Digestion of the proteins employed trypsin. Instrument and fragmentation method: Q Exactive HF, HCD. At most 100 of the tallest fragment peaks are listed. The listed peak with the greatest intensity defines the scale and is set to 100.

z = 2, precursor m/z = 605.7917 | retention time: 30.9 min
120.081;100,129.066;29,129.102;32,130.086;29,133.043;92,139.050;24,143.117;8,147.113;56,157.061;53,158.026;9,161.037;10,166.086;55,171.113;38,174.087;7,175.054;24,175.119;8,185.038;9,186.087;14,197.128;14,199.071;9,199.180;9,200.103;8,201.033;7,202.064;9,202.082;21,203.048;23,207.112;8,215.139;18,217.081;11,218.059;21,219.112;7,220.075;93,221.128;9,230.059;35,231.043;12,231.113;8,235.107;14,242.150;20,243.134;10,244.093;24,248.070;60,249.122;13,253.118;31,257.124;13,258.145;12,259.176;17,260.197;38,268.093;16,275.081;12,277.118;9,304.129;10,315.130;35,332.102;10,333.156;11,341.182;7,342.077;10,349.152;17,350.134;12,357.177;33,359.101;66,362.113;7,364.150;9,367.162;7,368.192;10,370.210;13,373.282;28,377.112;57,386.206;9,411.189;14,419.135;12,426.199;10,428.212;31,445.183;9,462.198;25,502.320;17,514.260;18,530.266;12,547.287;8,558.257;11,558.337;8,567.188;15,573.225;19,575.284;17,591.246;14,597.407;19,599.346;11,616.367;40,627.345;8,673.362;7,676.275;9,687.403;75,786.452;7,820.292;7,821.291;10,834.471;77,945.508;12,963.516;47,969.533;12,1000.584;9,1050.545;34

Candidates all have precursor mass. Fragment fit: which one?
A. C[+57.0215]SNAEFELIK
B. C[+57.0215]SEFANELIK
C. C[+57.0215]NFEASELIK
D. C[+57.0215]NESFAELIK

The answer is B, C[+57.0215]SEFANELIK. Counting the matched b and y ions gives 8 for A, 11 for B, 6 for C and 6 for D.

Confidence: confident
Annotated peaks: immonium F 120.081 | y1-H2O 129.102 | y1-NH3 130.086 | a1 133.043 | y1 147.113 | int. AN 186.087 | int. SE-H2O 199.071 | int. EL-CO 215.139 | int. SE 217.081 | int. FA 219.112 | a2 220.075 | b2-H2O 230.059 | int. EL 243.134 | int. NE 244.093 | b2 248.070 | int. EF-CO 249.122 | y2 260.197 | int. EF 277.118 | int. ANE 315.130 | int. FAN 333.156 | int. NEL 357.177 | b3-H2O 359.101 | int. SEF 364.150 | y3 373.282 | b3 377.112 | int. ANEL 428.212 | int. EFAN 462.198 | y4 502.320 | y5 616.367 | y6 687.403 | b7-H2O 820.292 | y7 834.471 | y8-H2O 945.508 | y8 963.516 | y9 1050.545